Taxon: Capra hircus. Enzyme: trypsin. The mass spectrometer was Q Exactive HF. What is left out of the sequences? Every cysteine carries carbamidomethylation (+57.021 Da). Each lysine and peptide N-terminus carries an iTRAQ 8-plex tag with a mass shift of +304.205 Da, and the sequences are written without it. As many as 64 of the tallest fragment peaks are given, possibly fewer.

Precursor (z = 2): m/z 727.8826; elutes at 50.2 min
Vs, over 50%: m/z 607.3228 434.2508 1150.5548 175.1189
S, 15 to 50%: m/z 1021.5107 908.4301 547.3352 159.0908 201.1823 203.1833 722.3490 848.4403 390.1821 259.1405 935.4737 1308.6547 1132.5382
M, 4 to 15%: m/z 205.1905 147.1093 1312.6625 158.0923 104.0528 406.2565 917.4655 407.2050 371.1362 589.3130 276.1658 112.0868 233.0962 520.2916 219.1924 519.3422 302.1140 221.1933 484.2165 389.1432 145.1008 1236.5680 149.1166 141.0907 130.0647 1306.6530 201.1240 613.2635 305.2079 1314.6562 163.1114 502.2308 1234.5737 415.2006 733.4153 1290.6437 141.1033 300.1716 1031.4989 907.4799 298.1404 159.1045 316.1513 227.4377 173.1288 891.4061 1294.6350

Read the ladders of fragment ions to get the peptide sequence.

Precursor m/z 727.8826, charge 2+, neutral mass 1453.751 Da.

y ladder as read from the C-terminus, with water plus a proton (19.018) as the base:
y1 175.1189: +156.1011 = R
y2 276.1658: +101.0469 = T
y3 407.2050: +131.0392 = M
y4 520.2916: +113.0866 = L/I
y5 607.3228: +87.0312 = S
y6 722.3490: +115.0262 = D
y7 908.4301: +186.0811 = W
y8 1021.5107: +113.0806 = L/I
Remainder from the last y ion to MH+: 433.25 = E with the terminal +304.21

b ions, from the N-terminus, starting at a proton (1.007):
b1 434.2508: +433.2435 = E with the terminal +304.21
b2 547.3352: +113.0844 = L/I
b3 733.4153: +186.0801 = W
b4 848.4403: +115.0250 = D
b5 935.4737: +87.0334 = S

The matched peptide reads ELWDSIMTR and has a calculated mass of 1453.754 Da. Note that the steps do not separate L from I.

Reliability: very strong
Peak assignments: 104.0528 (imm. M) | 112.0868 (imm. R-17) | 158.0923 (y_1-17) | 159.0908 (imm. W) | 173.1288 (int. SI-28) | 175.1189 (y_1) | 201.1240 (int. SI) | 233.0962 (int. MT) | 259.1405 (y_2-17) | 276.1658 (y_2) | 298.1404 (int. DSI-18) | 300.1716 (int. LW) | 302.1140 (int. WD) | 316.1513 (int. DSI) | 371.1362 (int. WDS-18) | 389.1432 (int. WDS) | 390.1821 (y_3-17) | 406.2565 (a_1) | 407.2050 (y_3) | 434.2508 (b_1) | 502.2308 (int. LWDS) | 519.3422 (a_2) | 520.2916 (y_4) | 547.3352 (b_2) | 589.3130 (y_5-18) | 607.3228 (y_5) | 722.3490 (y_6) | 733.4153 (b_3) | 848.4403 (b_4) | 891.4061 (y_7-17) | 907.4799 (a_5) | 908.4301 (y_7) | 917.4655 (b_5-18) | 935.4737 (b_5) | 1021.5107 (y_8)